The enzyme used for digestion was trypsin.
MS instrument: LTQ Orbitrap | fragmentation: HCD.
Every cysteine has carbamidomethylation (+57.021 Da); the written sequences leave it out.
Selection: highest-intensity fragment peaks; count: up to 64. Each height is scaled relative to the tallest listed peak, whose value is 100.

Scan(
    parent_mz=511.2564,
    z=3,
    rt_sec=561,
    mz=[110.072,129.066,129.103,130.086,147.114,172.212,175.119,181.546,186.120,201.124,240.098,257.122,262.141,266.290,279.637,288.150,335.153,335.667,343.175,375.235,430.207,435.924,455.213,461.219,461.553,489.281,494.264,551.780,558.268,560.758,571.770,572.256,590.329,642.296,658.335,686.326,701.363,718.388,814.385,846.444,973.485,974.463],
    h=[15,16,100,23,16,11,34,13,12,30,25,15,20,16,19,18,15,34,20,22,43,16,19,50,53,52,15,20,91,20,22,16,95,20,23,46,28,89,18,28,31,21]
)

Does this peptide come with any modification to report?
The answer is no.

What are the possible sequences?
DRASQQQQTNSIR
Reliability: 0.99

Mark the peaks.
y(1) at 175.119, y(3) at 375.235, y(4) at 489.281, y(5) at 590.329, y(6) at 718.388, y(7) at 846.444, b(3) at 343.175, b(4) at 430.207, b(5) at 558.268, b(5) 2+ at 279.637, b(6) at 686.326, b(7) at 814.385, y(6)-NH3 at 701.363, b(6)-NH3 2+ at 335.153, a(6) at 658.335, int(SI) at 201.124

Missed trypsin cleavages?
1: after R2.